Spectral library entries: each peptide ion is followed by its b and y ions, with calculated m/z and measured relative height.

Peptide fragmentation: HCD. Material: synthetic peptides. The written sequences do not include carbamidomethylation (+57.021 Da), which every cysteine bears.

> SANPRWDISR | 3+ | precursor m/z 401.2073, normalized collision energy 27
159.076; I=18.6 b2
175.119; I=19.2 y1
262.151; I=3.3 y2
273.119; I=0.8 b3
375.235; I=19.6 y3
416.725; I=3.3 y6 2+
465.251; I=86.8 y7 2+
470.735; I=0.6 b8 2+
490.262; I=2.5 y4
522.273; I=100.0 y8 2+
557.791; I=24.8 y9 2+
676.341; I=5.2 y5

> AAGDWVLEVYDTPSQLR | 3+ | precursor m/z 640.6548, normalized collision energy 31
143.081; I=100.0 b2
175.119; I=24.3 y1
200.103; I=23.1 b3
288.203; I=12.1 y2
300.677; I=8.3 y5 2+
315.130; I=44.5 b4
416.262; I=4.8 y3
501.209; I=30.2 b5
503.294; I=20.5 y4
600.278; I=21.4 b6
600.346; I=19.5 y5
713.362; I=12.2 b7
816.421; I=11.4 y7
842.404; I=22.6 b8
941.473; I=7.3 b9
979.484; I=11.4 y8
1078.553; I=6.2 y9
1207.595; I=3.3 y10

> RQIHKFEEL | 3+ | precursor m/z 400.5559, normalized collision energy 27
132.102; I=76.3 y1
268.159; I=11.8 b4 2+
285.167; I=20.3 b2
332.206; I=32.2 b5 2+
398.251; I=34.9 b3
405.740; I=44.0 b6 2+
470.262; I=55.7 b7 2+
534.783; I=81.1 b8 2+
535.310; I=100.0 b4
663.405; I=24.6 b5
665.350; I=8.5 y5
802.409; I=3.3 y6

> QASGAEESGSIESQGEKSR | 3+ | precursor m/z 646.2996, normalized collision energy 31
175.119; I=6.6 y1
200.103; I=23.2 b2
287.135; I=20.4 b3
344.156; I=4.3 b4
415.194; I=4.8 b5
576.310; I=10.4 y5
589.294; I=21.9 y11 2+
632.810; I=53.2 y12 2+
697.331; I=45.4 y13 2+
761.853; I=57.7 y14 2+
791.401; I=26.1 y7
797.371; I=31.9 y15 2+
825.882; I=100.0 y16 2+
869.398; I=89.4 y17 2+
904.917; I=21.0 y18 2+
920.443; I=20.2 y8
1033.527; I=5.5 y9
1177.581; I=9.2 y11
1264.613; I=8.4 y12

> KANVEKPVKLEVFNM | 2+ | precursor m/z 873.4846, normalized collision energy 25
264.101; I=14.3 y2
314.182; I=4.8 b3
411.170; I=16.0 y3
413.251; I=14.3 b4
510.238; I=8.3 y4
542.293; I=25.2 b5
618.869; I=16.0 b11 2+
668.403; I=79.4 b12 2+
670.388; I=42.6 b6
741.938; I=100.0 b13 2+
773.919; I=11.9 y13 2+
798.959; I=81.0 b14 2+
809.437; I=26.1 y14 2+
866.509; I=12.4 b8
880.460; I=8.8 y7
994.604; I=9.1 b9
1076.581; I=36.1 y9
1204.676; I=17.1 y10
1333.718; I=11.4 y11
1335.799; I=13.3 b12

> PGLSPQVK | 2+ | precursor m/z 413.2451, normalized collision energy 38
147.113; I=33.9 y1
155.081; I=73.1 b2
246.181; I=27.5 y2
268.166; I=14.0 b3
355.198; I=33.2 b4
374.240; I=9.0 y3
452.250; I=4.9 b5
471.293; I=100.0 y4
558.325; I=32.2 y5
580.309; I=8.1 b6
671.409; I=6.6 y6
728.430; I=51.2 y7

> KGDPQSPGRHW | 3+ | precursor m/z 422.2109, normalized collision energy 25
186.124; I=1.6 b2
205.097; I=11.2 y1
249.632; I=2.6 y3 2+
263.635; I=14.0 b5 2+
301.151; I=28.8 b3
307.151; I=6.3 b6 2+
326.669; I=49.0 y5 2+
342.156; I=2.2 y2
370.185; I=14.0 y6 2+
398.203; I=13.9 b4
462.238; I=2.0 b9 2+
482.741; I=74.4 y8 2+
498.257; I=1.1 y3
526.262; I=30.1 b5
530.768; I=30.3 b10 2+
540.255; I=9.3 y9 2+
555.279; I=12.5 y4
568.765; I=36.0 y10 2+
613.294; I=10.8 b6
652.331; I=100.0 y5
739.363; I=37.2 y6
867.422; I=1.9 y7

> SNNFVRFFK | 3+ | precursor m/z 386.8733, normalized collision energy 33
147.113; I=100.0 y1
202.082; I=40.8 b2
294.181; I=26.2 y2
299.179; I=26.9 y4 2+
348.713; I=28.6 y5 2+
422.247; I=31.1 y6 2+
441.250; I=12.6 y3
479.269; I=26.4 y7 2+
597.351; I=38.1 y4
696.419; I=73.7 y5
843.488; I=37.8 y6

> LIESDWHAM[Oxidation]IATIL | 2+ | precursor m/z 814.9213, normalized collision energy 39
132.102; I=20.5 y1
227.175; I=100.0 b2
245.186; I=43.2 y2
356.218; I=13.1 b3
476.730; I=4.4 b8 2+
550.247; I=11.6 b9 2+
558.277; I=15.9 b5
881.415; I=41.1 b7
952.452; I=56.2 b8
1099.488; I=56.2 b9
1212.572; I=14.8 b10
1283.609; I=7.0 b11

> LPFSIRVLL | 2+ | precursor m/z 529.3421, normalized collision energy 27
132.102; I=2.1 y1
211.144; I=10.7 b2
245.186; I=1.6 y2
344.254; I=0.3 y3
357.719; I=0.4 b6 2+
358.213; I=3.2 b3
407.253; I=7.7 b7 2+
424.274; I=3.7 y7 2+
445.245; I=1.4 b4
463.795; I=15.3 b8 2+
472.800; I=100.0 y8 2+
500.355; I=2.6 y4
558.329; I=0.3 b5
613.440; I=4.2 y5
700.472; I=17.5 y6
714.430; I=0.7 b6
813.498; I=2.9 b7
847.540; I=30.3 y7
926.582; I=1.8 b8
944.593; I=9.7 y8

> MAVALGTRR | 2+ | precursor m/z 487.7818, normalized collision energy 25
175.119; I=100.0 y1
203.085; I=55.5 b2
302.153; I=45.6 b3
337.209; I=13.2 y6 2+
386.743; I=42.1 y7 2+
422.262; I=18.8 y8 2+
486.274; I=8.4 b5
489.289; I=36.0 y4
602.373; I=18.9 y5
673.410; I=29.6 y6
772.479; I=6.0 y7
800.445; I=31.3 b8

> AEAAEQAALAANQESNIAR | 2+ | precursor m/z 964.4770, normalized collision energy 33
175.119; I=10.1 y1
201.087; I=26.5 b2
246.156; I=12.5 y2
272.124; I=43.9 b3
343.161; I=19.8 b4
359.240; I=4.4 y3
472.204; I=11.2 b5
473.283; I=5.7 y4
560.315; I=16.9 y5
600.262; I=11.2 b6
671.299; I=19.2 b7
689.358; I=11.4 y6
742.337; I=15.3 b8
817.416; I=11.4 y7
855.421; I=8.5 b9
926.458; I=4.2 b10
931.459; I=37.7 y8
1002.496; I=72.7 y9
1073.533; I=100.0 y10
1186.617; I=59.6 y11
1257.655; I=59.6 y12
1328.692; I=36.8 y13
1456.750; I=14.1 y14
1585.793; I=4.1 y15